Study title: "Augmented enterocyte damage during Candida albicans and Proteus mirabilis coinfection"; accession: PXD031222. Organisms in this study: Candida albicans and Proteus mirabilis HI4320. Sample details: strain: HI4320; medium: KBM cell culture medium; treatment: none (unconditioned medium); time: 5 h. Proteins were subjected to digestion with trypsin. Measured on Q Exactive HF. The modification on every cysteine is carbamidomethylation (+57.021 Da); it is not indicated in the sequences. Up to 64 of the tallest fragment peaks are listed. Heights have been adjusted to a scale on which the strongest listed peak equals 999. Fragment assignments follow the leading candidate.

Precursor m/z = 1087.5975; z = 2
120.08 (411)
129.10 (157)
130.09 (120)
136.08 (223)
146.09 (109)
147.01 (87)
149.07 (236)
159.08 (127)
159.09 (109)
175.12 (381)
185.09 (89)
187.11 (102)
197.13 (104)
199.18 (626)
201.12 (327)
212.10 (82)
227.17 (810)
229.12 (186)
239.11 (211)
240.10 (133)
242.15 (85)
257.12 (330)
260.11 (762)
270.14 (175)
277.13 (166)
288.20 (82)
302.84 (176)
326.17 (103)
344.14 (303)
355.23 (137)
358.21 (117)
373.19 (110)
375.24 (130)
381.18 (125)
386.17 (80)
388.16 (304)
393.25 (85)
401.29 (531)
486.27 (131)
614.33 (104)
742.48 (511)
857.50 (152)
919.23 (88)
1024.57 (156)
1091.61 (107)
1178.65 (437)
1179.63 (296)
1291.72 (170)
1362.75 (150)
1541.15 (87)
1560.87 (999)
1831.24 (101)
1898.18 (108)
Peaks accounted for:
ion	m/z
y1	175.12
y2	288.20
y3	401.29
y6	742.48
y7	857.50
y9	1091.61
y10	1178.65
y11	1291.72
y12	1362.75
y14	1560.87
b2	227.17
b3	358.21
b4	486.27
b5	614.33
a2	199.18
int SA	159.08
int IS	201.12
int DL	229.12
int QQ	257.12
int MQ	260.11
int PTA	270.14
int IMQ	373.19
int MQQ	388.16
imm. Y	136.08
Hits:
  LIMQQPTAISAYDLLDLLR (confidence 0.99)
Elemental formula: C98H164N24O29S | Explained intensity: 65% | Bond coverage: 13 of 18 | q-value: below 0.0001 | From protein: Zinc uptake regulation protein (zur, B4EYJ3) | Protein positions: 31-49